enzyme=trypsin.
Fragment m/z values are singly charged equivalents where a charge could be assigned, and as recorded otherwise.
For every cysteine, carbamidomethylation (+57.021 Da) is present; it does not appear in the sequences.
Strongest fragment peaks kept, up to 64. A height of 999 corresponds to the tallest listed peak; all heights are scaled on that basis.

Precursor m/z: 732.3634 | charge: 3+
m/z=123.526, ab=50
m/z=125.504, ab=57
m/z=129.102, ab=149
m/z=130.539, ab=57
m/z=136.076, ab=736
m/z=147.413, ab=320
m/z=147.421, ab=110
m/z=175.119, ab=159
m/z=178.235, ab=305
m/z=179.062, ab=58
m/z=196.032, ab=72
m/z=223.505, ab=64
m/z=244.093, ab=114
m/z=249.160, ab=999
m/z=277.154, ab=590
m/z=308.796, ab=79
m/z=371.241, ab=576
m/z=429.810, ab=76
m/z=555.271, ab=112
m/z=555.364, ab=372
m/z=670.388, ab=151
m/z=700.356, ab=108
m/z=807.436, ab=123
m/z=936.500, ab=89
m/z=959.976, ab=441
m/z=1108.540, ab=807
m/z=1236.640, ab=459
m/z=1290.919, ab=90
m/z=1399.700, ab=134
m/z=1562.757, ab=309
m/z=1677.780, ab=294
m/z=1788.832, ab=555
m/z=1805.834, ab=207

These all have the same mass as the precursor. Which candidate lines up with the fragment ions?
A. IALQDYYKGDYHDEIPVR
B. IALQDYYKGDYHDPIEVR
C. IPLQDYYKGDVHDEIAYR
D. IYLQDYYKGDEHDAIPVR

D
Ion matches (b and y): 2 for A, 1 for B, 1 for C and 15 for D.

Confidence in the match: secure, 99%
Matched peaks: 249.160 a2, 1108.540 y10, 136.076 imm. Y, 277.154 b2, 371.241 y3, 1788.832 y15-NH3, 1236.640 y11, 959.976 y16^2+, 555.364 y5, 1562.757 y13, 1677.780 y14, 1805.834 y15, 175.119 y1, 670.388 y6, 1399.700 y12, 807.436 y7, 244.093 internal QD, 700.356 y12^2+, 936.500 y8